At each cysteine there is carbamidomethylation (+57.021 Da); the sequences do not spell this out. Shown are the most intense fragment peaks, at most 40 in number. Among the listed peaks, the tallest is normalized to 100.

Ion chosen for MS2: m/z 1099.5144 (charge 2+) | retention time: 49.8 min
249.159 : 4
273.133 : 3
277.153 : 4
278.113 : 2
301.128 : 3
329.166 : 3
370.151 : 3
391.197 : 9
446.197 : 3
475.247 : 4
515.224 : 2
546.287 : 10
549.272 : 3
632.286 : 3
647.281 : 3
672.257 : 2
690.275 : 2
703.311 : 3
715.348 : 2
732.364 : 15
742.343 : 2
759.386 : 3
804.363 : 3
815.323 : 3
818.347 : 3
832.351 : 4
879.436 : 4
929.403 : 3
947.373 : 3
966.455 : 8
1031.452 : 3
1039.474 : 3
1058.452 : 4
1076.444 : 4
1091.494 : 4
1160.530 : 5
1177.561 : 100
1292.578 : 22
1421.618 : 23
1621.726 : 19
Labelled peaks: 249.16 [a2]; 273.13 [int NW-CO]; 277.15 [b2]; 278.11 [int YN]; 301.13 [int NW]; 391.20 [b3]; 475.25 [y4]; 515.22 [int WAEQ]; 546.29 [y5]; 647.28 [b5-NH3]; 715.35 [y6-NH3]; 732.36 [y6]; 759.39 [b6-H2O]; 879.44 [y7]; 966.46 [y8]; 1160.53 [y10-NH3]; 1177.56 [y10]; 1292.58 [y11]; 1421.62 [y12]; 1621.73 [y14]
Best candidate: LYNWSIEDPNSFWAEQAK (0.99)
Error: +1.2 ppm
Intensity explained: 81%
Bonds covered: 11 of 17
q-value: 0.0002
Protein: Acetyl-coenzyme A synthetase (PPAR00522_LOCUS11893, A0A6U0VSC6)
Position in protein: 38-55
Neutral mass: 2197.014 Da
Residues the ladder does not order: L1-Y2, S5-I6, P9-N10, E15-K18

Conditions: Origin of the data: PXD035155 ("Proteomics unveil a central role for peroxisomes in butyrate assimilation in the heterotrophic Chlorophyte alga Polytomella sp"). The sample was prepared from Polytomella sp. SAG 198.80. Sample details: strain: SAG 198.80; material: cells; medium: HAP medium with acetate (1 gC/L); time: exponential growth phase. The enzyme used for digestion was trypsin. MS used: Q Exactive HF.